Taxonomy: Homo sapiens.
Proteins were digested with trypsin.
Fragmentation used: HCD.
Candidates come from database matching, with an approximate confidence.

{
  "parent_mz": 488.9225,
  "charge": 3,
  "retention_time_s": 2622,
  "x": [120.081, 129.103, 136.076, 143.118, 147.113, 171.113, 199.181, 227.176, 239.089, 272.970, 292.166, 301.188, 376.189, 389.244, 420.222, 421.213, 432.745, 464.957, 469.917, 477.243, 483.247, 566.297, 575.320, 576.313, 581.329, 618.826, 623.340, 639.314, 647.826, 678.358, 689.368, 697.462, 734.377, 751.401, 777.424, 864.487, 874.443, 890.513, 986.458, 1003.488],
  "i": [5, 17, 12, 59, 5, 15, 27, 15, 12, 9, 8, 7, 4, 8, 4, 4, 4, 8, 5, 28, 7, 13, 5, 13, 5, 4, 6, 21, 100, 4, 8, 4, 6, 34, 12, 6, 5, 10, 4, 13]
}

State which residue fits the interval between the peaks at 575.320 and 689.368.
Subtraction gives 114.048, which matches the residue mass of asparagine (N) (114.043).

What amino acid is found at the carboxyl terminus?
It is lysine (K).

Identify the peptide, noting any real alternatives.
{"GLYKEGQNWLEK": 0.99}

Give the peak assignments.
m/z 129.10: y1-H2O
m/z 136.08: immonium Y
m/z 143.12: a2
m/z 147.11: y1
m/z 171.11: b2
m/z 292.17: internal-YK
m/z 389.24: y3
m/z 469.92: y11+++
m/z 483.25: prec-NH3+++
m/z 566.30: y9++
m/z 575.32: y4
m/z 639.31: y10-NH3++
m/z 647.83: y10++
m/z 689.37: y5
m/z 874.44: y7
m/z 986.46: y8-NH3
m/z 1003.49: y8